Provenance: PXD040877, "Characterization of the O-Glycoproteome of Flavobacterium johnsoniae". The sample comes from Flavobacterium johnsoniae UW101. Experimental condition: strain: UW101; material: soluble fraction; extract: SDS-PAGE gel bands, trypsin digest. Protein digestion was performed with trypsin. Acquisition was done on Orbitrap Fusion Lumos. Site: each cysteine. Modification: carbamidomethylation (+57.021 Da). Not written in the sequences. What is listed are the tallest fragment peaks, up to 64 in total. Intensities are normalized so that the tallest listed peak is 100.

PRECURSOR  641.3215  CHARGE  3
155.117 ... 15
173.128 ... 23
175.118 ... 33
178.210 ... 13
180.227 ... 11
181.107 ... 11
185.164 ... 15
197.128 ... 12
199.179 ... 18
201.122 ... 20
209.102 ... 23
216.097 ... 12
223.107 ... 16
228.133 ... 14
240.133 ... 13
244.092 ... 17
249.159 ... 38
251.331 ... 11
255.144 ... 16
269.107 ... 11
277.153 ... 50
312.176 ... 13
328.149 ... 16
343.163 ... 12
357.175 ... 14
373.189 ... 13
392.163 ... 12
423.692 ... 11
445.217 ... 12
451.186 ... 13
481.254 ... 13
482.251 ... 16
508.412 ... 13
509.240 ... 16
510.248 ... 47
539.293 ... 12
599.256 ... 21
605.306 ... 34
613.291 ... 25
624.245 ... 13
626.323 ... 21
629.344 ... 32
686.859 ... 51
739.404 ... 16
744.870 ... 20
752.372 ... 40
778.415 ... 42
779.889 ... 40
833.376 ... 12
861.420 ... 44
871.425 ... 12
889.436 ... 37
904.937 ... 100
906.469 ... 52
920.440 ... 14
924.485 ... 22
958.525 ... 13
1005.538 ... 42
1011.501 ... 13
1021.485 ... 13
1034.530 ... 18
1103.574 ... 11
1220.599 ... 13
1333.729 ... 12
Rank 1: LSYADDRVIHFGM[Oxidation]IP[Oxidation]R - toss-up
Peak identities: 173.128 a(2), 175.118 y(1), 201.122 b(2), 445.217 y(7)++, 605.306 y(5), 629.344 y(10)++, 686.859 y(11)++, 752.372 y(6), 779.889 y(13)++, 861.420 y(14)++, 889.436 y(7), 904.937 y(15)++, 920.440 b(8)